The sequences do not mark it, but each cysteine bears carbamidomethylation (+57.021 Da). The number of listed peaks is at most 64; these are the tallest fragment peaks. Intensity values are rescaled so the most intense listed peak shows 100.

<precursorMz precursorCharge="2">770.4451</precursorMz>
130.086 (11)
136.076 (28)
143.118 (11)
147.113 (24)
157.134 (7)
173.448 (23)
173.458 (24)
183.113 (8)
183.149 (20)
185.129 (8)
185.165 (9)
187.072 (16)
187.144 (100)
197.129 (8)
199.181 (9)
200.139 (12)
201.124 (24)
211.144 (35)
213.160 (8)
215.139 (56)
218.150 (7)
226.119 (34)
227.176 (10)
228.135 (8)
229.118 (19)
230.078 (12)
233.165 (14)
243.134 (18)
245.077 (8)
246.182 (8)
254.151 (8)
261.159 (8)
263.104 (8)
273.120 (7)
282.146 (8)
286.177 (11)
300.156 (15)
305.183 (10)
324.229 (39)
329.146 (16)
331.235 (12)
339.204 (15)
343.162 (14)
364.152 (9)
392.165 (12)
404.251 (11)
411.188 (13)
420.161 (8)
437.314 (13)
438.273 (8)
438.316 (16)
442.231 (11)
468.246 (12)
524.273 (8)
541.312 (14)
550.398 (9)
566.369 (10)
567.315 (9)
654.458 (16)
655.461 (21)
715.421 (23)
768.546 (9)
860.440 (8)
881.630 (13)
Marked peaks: 187.072: b2 | 282.146: b3-H2O | 300.156: b3 | 411.188: b4-H2O | 524.273: b5-H2O | 715.421: y6
Potential peptides:
  EGLELLGIPILNKM, probability 0.60
  another sequence or form, probability 0.40
Precursor neutral mass: 1538.876 Da

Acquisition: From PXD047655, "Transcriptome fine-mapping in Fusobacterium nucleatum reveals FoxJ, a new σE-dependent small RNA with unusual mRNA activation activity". The sample was obtained from Fusobacterium nucleatum subsp. nucleatum ATCC 23726. Recorded for this sample: strain: ATCC 23726; material: cells; genome: NZ_CP028109.1. The digesting enzyme was trypsin. Tandem mass spectra were obtained on Orbitrap Fusion by means of HCD fragmentation.